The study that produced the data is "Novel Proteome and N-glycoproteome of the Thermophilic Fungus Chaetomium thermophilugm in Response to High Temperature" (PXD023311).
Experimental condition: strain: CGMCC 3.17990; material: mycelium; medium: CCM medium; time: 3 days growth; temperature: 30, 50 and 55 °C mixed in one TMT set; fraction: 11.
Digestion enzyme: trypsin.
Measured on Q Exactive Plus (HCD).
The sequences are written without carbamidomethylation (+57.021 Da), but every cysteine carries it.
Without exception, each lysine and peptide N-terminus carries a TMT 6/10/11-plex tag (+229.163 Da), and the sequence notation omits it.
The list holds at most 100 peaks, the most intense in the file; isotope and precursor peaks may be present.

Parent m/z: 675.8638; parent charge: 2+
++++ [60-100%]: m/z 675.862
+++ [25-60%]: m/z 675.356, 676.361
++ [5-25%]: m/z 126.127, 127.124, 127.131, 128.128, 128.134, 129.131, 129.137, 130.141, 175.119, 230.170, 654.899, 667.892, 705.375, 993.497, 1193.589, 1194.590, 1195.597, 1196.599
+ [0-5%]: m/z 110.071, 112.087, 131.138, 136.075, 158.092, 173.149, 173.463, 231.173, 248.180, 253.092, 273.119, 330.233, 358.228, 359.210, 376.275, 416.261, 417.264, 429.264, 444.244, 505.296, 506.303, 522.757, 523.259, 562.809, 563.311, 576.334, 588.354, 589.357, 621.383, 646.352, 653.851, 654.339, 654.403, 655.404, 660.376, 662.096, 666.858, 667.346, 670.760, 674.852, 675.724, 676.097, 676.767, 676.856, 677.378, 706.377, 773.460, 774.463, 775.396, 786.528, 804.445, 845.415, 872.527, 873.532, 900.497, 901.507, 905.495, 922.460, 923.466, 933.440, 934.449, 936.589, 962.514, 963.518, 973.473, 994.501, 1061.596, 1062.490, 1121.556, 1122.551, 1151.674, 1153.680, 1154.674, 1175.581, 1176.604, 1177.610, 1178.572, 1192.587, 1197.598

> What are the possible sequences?
QAFEVTGVDR
Certainty: 0.99
Other possibilities: none

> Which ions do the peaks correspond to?
parent 2+ = 675.862; parent 2+ 13C = 676.361; y1 = 175.119; intact tag = 230.170; reporter = 127.131; reporter = 126.127; reporter = 127.124; b4 = 705.375; reporter = 128.128; reporter = 128.134; y9 = 993.497; reporter = 129.131; reporter = 129.137; reporter = 130.141; reporter = 131.138; b9 = 1176.604; b1 = 358.228; b5 = 804.445; y6 = 646.352; y8 = 922.460; b7 = 962.514; parent-NH3 2+ = 667.346; b2 = 429.264; b9 13C = 1177.610; b3 = 576.334; y9 13C = 994.501; a1 = 330.233; parent-H2O 2+ = 666.858; b4 13C = 706.377; b6 = 905.495; y2-NH3 = 273.119; b7 13C = 963.518; y8 13C = 923.466; parent 2+ 13C2 = 676.856; y7 = 775.396; y1-NH3 = 158.092; a4 = 677.378; imm. R-NH3 = 112.087; intact tag 13C = 231.173
Probable second peptide in the scan: LDTTLVHDPSQPDK/3 at m/z 675.37, with y1 = 376.275; y3 = 588.354; b4 = 660.376; b5 = 773.460; b6 = 872.527; y6 = 900.497